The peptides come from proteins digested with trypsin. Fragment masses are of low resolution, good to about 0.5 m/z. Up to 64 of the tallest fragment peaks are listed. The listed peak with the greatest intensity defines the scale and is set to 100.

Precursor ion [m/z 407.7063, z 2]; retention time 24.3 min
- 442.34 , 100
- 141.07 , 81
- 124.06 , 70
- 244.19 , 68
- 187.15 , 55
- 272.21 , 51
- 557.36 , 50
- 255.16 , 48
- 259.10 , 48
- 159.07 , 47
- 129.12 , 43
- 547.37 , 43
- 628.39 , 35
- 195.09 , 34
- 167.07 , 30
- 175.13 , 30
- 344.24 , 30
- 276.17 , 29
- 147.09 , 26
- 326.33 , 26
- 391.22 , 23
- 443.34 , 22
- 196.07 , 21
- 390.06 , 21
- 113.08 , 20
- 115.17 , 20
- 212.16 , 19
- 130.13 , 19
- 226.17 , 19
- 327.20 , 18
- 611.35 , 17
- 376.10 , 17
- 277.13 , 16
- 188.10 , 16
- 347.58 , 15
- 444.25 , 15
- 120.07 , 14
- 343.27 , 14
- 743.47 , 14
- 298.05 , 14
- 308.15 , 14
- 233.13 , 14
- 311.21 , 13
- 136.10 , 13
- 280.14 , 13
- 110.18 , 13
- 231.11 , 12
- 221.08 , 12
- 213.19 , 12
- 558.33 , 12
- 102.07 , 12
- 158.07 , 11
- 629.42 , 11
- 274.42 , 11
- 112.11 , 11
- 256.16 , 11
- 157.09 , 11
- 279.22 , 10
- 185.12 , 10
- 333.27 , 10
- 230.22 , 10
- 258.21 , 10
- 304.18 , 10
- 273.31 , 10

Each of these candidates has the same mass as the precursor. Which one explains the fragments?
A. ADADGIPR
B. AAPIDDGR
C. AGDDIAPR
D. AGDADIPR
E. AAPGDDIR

A, which is ADADGIPR. Count of matched b and y ions: 9 for A, 4 for B, 6 for C, 6 for D and 2 for E.

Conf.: 0.99
Fragment ions: 159.07 [a2+], 175.13 [y1+], 187.15 [b2+], 230.22 [a3+], 258.21 [b3+], 272.21 [y2+], 279.22 [y5++], 442.34 [y4+], 443.34 [y4+ isotope], 557.36 [y5+], 558.33 [y5+ isotope], 611.35 [y6-NH3+], 628.39 [y6+], 629.42 [y6+ isotope], 743.47 [y7+]